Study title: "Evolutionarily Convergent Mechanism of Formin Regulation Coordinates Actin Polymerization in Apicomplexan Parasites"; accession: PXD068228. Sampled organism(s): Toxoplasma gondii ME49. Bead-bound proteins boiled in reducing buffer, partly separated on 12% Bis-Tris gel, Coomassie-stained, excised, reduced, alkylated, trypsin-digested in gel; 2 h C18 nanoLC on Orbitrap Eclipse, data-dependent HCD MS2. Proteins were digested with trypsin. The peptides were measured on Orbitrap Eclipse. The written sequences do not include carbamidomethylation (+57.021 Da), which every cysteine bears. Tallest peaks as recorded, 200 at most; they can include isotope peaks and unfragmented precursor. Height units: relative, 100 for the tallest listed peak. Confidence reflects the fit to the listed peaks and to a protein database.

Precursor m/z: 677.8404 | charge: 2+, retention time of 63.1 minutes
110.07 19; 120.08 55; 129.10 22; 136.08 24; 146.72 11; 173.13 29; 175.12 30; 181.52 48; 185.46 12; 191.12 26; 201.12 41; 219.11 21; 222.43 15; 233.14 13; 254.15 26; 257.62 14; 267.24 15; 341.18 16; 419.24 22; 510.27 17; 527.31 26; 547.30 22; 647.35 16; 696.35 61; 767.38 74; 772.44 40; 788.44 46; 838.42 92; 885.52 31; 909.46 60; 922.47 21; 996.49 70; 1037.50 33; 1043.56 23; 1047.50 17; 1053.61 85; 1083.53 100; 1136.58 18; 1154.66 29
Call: ASLSSAAAWYATR
Assignment confidence: 0.99
Other contenders: none
Elemental formula: C60H91N17O19; Calculated mass: 1353.6677 Da; Precursor error: -1.1 ppm; Backbone bonds with an ion: 8 of 12; Source protein: Uncharacterized protein (TGME49_229790, S8F059); Residues: 414-426; Species: Toxoplasma gondii; Measured neutral mass: 1353.666 Da; Order not shown by the fragments: A1-L3, Y10-T12
Ions assigned: 175.12 y1; 510.27 y4; 696.35 y5; 767.38 y6; 838.42 y7; 909.46 y8; 996.49 y9; 1083.53 y10; 254.15 b3-H2O; 341.18 b4-H2O; 173.13 int(SL-CO); 201.12 int(SL); 136.08 imm(Y)